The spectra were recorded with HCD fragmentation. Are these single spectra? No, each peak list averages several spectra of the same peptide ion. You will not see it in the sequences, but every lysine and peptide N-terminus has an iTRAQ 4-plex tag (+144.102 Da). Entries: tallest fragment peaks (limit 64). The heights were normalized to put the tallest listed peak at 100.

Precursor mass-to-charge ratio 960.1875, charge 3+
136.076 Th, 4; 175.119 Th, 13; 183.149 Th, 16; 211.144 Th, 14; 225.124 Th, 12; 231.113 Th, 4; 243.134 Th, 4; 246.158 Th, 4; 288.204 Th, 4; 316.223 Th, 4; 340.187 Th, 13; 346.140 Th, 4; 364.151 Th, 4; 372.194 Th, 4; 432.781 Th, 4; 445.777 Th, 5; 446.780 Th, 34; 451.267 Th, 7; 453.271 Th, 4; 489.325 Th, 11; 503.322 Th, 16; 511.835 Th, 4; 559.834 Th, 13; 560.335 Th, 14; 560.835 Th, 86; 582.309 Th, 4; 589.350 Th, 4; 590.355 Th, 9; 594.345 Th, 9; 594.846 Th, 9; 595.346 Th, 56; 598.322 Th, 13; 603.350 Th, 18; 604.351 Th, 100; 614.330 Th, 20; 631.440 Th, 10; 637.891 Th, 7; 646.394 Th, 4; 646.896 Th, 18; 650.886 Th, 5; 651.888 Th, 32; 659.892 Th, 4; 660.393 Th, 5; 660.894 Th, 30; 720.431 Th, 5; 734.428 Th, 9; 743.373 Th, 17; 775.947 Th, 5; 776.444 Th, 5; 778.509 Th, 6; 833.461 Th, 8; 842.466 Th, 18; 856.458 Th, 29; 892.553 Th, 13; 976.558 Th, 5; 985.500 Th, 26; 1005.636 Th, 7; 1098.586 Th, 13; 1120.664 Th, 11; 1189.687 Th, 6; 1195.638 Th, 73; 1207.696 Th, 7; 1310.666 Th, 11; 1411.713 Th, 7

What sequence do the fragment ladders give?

The neutral mass is 2877.541 Da for the 3+ precursor at m/z 960.1875.

y ions: C-terminus first, starting mass water plus a proton (19.018):
y1 175.119: +156.101 = R
y2 288.204: +113.085 = L/I
y3 451.267: +163.063 = Y
y4 614.330: +163.063 = Y
y5 743.373: +129.043 = E
y6 856.458: +113.085 = L/I
y7 985.500: +129.042 = E
y8 1098.586: +113.086 = L/I
y9 1195.638: +97.052 = P
y10 1310.666: +115.028 = D
y11 1411.713: +101.047 = T
Spacing between the final y ion and MH+: 1466.83 = a gap (residues unknown)

The b-ion series, read from the N-terminus, with a start of 1.007 (one proton):
b1 246.158: +245.151 = T with the terminal +144.10
b3 631.440: +385.282 = a gap consistent with K(+144.10) + L/I
b4 778.509: +147.069 = F
b5 892.553: +114.044 = N
b6 1005.636: +113.083 = L/I
b7 1120.664: +115.028 = D
b8 1207.696: +87.032 = S

Given the precursor mass, the b ion at 1207.696 and the y ion at 1411.713 break bonds that are 260.15 apart: a gap consistent with F + L/I

Reading, N- to C-terminus: T(385.282 Da)FNLDS(260.15 Da)TDPLELEYYLR (unresolved stretches are given as masses). Leu and Ile weigh the same, so both are written L.

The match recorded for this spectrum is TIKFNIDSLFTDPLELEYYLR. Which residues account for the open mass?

385.282 = IK(itraq4) (calculated 385.281)
260.15 = LF (calculated 260.152)
The peptide's calculated mass is 2877.541 Da.

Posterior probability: 0.99
Labelled peaks: 604.351 (b8(2+)); 560.835 (b7(2+)); 1195.638 (y9); 595.346 (b8-18(2+)); 446.780 (b5(2+)); 651.888 (b9-18(2+)); 660.894 (b9(2+)); 856.458 (y6); 985.500 (y7); 614.330 (y4); 842.466 (b12(2+)); 743.373 (y5); 503.322 (b6(2+)); 183.149 (internal PL-28); 211.144 (internal PL); 175.119 (y1); 598.322 (y9(2+)); 892.553 (b5); 1098.586 (y8); 340.187 (internal PLE); 225.124 (internal LE-18); 1120.664 (b7); 1310.666 (y10); 631.440 (b3); 734.428 (b10(2+)); 833.461 (b12-18(2+)); 1411.713 (y11); 1207.696 (b8); 1005.636 (b6); 451.267 (y3); 1189.687 (b8-18); 778.509 (b4); 776.444 (b11-17(2+)); 775.947 (b11-18(2+)); 288.204 (y2); 372.194 (y5(2+)); 364.151 (internal FTD); 346.140 (internal FTD-18); 243.134 (internal LE); 453.271 (internal PLEL); 246.158 (b1); 582.309 (internal PLELE); 316.223 (b3(2+)); 136.076 (immonium Y)